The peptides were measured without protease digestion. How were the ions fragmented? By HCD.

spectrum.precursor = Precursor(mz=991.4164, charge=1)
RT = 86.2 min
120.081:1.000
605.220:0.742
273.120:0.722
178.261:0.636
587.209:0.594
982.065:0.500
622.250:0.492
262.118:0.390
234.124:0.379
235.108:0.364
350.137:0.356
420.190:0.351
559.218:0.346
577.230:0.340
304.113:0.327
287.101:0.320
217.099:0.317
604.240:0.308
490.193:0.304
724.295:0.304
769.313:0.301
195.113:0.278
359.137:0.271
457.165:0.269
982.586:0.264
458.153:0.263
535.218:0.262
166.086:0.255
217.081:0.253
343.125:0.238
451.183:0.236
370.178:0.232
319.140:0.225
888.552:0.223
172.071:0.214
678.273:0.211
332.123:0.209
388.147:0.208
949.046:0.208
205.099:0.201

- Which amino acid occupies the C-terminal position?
  Phenylalanine (F)

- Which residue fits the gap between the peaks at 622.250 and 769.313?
  The gap equals 147.063 and corresponds to phenylalanine (F), which has a residue mass of 147.068.

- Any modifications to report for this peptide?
  Negative.

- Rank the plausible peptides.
  FSDTGNFGF
Estimated confidence: very strong, 99%
Other contenders: none close

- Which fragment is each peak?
  120.081 = immonium F, 166.086 = y1, 205.099 = y2-H2O, 235.108 = b2, 273.120 = internal TGN, 304.113 = internal SDT, 319.140 = internal GNF, 350.137 = b3, 370.178 = y3, 388.147 = internal DTGN, 420.190 = internal TGNF, 451.183 = b4, 490.193 = b5-H2O, 604.240 = b6-H2O, 605.220 = b6-NH3, 622.250 = b6, 769.313 = b7

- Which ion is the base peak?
  At m/z 120.081 the ion is immonium F, which denotes the immonium ion of phenylalanine.

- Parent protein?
  Large ribosomal subunit protein uL5 (RPL11, P62913), residues 99 to 107.